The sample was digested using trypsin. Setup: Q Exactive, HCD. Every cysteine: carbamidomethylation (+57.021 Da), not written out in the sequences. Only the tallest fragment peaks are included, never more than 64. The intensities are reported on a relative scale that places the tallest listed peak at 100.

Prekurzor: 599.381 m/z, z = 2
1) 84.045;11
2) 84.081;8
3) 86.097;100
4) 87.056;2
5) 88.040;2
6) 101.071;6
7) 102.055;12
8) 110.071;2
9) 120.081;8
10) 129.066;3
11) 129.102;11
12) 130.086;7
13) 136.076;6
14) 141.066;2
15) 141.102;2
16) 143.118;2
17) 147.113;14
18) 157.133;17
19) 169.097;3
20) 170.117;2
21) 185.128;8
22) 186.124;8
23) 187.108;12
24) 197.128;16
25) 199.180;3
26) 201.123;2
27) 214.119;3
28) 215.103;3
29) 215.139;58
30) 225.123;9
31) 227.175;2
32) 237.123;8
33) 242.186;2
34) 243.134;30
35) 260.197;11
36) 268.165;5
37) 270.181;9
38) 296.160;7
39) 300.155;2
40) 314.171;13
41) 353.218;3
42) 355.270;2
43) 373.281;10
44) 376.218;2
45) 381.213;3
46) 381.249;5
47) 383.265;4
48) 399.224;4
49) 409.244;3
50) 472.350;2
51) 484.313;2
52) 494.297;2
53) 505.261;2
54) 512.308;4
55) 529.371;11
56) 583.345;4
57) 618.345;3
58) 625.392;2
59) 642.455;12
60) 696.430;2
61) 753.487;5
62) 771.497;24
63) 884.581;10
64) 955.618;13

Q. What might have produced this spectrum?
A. ELAIELGVLLK - 99%

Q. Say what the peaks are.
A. y1 = 147.113; y2 = 260.197; y3 = 373.281; y4 = 472.350; y5 = 529.371; y6 = 642.455; y7 = 771.497; y8 = 884.581; y9 = 955.618; b2 = 243.134; b3 = 314.171; y1-18 = 129.102; y1-17 = 130.086; y2-18 = 242.186; y3-18 = 355.270; y7-18 = 753.487; b2-18 = 225.123; b3-18 = 296.160; b4-18 = 409.244; a1 = 102.055; a2 = 215.139; internal LA-28 = 157.133; internal LA = 185.128; internal LL-28 = 199.180; internal LL = 227.175; internal LGV = 270.181; internal ELG = 300.155; internal LGVL = 383.265; internal ELGV = 399.224; Imm-E-18 = 84.045; Imm-K-17 = 84.081; Imm-L/I = 86.097